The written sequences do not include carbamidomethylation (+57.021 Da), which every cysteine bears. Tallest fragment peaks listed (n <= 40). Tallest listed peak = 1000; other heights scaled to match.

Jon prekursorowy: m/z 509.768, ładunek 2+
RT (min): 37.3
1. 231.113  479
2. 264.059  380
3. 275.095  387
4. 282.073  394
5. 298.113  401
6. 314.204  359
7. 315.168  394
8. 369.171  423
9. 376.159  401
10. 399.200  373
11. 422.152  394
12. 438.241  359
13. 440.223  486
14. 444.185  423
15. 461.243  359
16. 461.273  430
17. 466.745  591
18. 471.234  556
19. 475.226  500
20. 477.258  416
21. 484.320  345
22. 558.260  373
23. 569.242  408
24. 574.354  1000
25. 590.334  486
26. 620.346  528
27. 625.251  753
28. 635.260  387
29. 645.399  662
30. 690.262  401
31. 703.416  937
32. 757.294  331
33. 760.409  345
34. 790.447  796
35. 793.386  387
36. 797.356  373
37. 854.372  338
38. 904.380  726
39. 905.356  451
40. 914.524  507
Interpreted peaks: y_4 461.273, y_5 574.354, y_6 645.399, y_7 760.409, b_5 558.260, a_2 231.113
Top hit: [Gln->pyro-Glu]-QFDALSVQK
Confidence in the match: probable, 90%
Mods: cyclisation to pyroglutamate on the N-terminus | Elemental formula: C46H71N11O15 | Share of listed intensity explained: 17% | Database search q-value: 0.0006 | Measured neutral mass: 1017.521 Da

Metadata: Organism: Flavobacterium johnsoniae. Sample details: medium: CYE medium. The proteins were cleaved with trypsin. The peptides were measured on timsTOF Pro.